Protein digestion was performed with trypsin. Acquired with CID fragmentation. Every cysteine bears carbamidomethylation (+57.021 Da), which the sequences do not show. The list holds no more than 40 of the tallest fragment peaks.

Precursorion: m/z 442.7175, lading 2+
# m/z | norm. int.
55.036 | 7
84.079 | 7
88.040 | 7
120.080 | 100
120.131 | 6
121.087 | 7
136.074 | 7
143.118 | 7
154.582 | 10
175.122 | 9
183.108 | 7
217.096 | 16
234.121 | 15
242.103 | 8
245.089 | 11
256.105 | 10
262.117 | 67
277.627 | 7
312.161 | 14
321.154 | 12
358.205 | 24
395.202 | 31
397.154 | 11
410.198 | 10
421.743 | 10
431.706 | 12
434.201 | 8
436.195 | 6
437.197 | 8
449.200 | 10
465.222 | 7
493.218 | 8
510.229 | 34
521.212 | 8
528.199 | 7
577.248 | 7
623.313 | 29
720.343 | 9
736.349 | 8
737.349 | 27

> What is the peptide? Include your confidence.
FNIN(deam)GYR
Reliability: confident
Runners-up: none

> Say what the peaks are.
120.080 immonium F; 136.074 immonium Y; 175.122 y1; 234.121 a2; 245.089 b2-17; 262.117 b2; 312.161 y5^2; 321.154 y2-17; 395.202 y3; 434.201 p-17^2; 449.200 internal IN(deam)GY; 510.229 y4; 623.313 y5; 737.349 y6